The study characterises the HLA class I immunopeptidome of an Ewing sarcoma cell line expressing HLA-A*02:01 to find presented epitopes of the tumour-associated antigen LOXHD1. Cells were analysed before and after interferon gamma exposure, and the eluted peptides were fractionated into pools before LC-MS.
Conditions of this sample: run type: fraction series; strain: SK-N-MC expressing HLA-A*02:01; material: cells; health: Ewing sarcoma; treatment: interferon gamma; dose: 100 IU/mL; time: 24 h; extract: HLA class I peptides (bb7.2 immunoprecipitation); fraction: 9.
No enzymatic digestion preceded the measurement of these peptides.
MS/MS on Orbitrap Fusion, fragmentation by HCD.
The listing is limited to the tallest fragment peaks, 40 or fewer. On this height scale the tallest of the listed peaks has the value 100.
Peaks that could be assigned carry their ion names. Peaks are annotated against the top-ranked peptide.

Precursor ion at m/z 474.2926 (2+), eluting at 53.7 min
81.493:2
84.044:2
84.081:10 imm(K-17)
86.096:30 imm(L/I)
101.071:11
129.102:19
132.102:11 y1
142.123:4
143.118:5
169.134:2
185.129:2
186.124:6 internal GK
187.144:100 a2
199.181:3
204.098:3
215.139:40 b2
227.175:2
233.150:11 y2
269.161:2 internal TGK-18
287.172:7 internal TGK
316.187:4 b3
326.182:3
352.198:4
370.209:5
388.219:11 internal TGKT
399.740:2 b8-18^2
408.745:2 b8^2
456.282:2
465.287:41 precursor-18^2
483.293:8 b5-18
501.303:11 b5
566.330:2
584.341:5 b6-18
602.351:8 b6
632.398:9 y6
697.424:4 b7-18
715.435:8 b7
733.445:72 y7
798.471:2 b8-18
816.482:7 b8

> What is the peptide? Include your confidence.
TLTGKTITL
Probability: 99%